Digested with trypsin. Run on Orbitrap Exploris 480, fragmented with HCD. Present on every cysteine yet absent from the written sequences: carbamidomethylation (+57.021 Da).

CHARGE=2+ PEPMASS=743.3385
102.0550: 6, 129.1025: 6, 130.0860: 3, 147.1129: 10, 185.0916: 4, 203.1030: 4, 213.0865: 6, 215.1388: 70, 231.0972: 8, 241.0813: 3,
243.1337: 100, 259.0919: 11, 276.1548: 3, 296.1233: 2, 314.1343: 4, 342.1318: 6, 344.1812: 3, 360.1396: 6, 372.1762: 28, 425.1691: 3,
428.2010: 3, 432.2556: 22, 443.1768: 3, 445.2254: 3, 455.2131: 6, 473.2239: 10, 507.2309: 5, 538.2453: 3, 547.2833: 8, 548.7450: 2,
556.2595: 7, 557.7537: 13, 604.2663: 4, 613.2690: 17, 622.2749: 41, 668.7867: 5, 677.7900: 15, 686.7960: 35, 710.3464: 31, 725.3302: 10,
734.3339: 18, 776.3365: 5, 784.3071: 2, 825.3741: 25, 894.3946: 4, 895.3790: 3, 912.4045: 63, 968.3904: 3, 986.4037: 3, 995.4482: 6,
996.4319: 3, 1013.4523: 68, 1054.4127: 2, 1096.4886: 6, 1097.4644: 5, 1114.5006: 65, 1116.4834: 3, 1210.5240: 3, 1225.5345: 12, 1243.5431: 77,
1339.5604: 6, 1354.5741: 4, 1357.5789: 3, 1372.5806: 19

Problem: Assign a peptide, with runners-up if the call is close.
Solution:
  IEETTSDYDREK 99%

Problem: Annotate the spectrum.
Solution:
m/z 147.1129: y1
m/z 276.1548: y2
m/z 432.2556: y3
m/z 547.2833: y4
m/z 710.3464: y5
m/z 825.3741: y6
m/z 912.4045: y7
m/z 1013.4523: y8
m/z 507.2309: y8 2+
m/z 1114.5006: y9
m/z 557.7537: y9 2+
m/z 1243.5431: y10
m/z 622.2749: y10 2+
m/z 1372.5806: y11
m/z 686.7960: y11 2+
m/z 243.1337: b2
m/z 372.1762: b3
m/z 473.2239: b4
m/z 776.3365: b7
m/z 1054.4127: b9
m/z 1210.5240: b10
m/z 1339.5604: b11
m/z 129.1025: y1-H2O
m/z 130.0860: y1-NH3
m/z 894.3946: y7-H2O
m/z 895.3790: y7-NH3
m/z 995.4482: y8-H2O
m/z 996.4319: y8-NH3
m/z 1096.4886: y9-H2O
m/z 1097.4644: y9-NH3
m/z 548.7450: y9-H2O 2+
m/z 1225.5345: y10-H2O
m/z 613.2690: y10-H2O 2+
m/z 1354.5741: y11-H2O
m/z 677.7900: y11-H2O 2+
m/z 455.2131: b4-H2O
m/z 556.2595: b5-H2O
m/z 215.1388: a2
m/z 344.1812: a3
m/z 445.2254: a4
m/z 734.3339: precursor-H2O 2+
m/z 185.0916: int(TT-H2O)
m/z 203.1030: int(TT)
m/z 213.0865: int(ET-H2O)
m/z 231.0972: int(ET)
m/z 241.0813: int(EE-H2O)
m/z 259.0919: int(EE)
m/z 342.1318: int(EET-H2O)
m/z 360.1396: int(EET)
m/z 102.0550: Imm-E

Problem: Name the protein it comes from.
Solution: Chaperonin GroEL 1 (groEL1, Q1MKX4, Rhizobium johnstonii), residues 353 to 364 (not unique: other genes encoding it, 4).

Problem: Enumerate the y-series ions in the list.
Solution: y1, y2, y3, y4, y5, y6, y7, y8, y9, y10 and y11.

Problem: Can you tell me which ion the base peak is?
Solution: The peak at m/z 243.1337 is assigned to b2, which represents the first 2 residues (IE), charge 1+.